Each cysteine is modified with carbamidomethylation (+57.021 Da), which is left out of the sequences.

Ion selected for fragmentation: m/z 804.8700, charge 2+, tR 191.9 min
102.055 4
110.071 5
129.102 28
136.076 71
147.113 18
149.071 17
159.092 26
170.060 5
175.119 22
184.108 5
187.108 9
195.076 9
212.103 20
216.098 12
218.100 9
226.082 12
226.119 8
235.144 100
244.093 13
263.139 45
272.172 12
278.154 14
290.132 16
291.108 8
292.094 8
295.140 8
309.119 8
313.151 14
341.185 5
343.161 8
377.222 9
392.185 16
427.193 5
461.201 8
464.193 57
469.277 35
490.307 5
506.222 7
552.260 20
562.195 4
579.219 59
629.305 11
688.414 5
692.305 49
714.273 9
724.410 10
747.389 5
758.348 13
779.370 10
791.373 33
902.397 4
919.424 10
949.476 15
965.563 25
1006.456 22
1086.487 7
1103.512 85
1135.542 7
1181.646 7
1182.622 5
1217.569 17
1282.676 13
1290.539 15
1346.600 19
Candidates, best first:
- YVENPSQVLN(deam)CER: firm
Modified residues: deamidation on N10
Chemical formula: C67H105N19O25S
Explained intensity: 65%
Bond coverage: 10 of 12
Protein match: Nuclear pore complex protein Nup155 (NUP155, O75694)
Residues: 1334-1346
Organism: Homo sapiens
Observed mass: 1607.725 Da
Order not shown by the fragments: Y1-V2, C11-E12
Peak identities:
y1: 175.12
y3: 464.19
y4: 579.22
y5: 692.31
y6: 791.37
y7: 919.42
y8: 1006.46
y9: 1103.51
y9 2+: 552.26
y10: 1217.57
y11: 1346.60
b2: 263.14
b3: 392.19
b4: 506.22
y4-NH3: 562.20
y7-NH3: 902.40
y9-NH3: 1086.49
a2: 235.14
NP-CO internal: 184.11
NP internal: 212.10
SQ internal: 216.10
EN-H2O internal: 226.08
EN internal: 244.09
PSQ-H2O internal: 295.14
PSQ internal: 313.15
VEN internal: 343.16
NPSQ internal: 427.19
E immonium: 102.06
Y immonium: 136.08

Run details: The sample was prepared from Homo sapiens. For digestion, trypsin was used. Fragmented by HCD.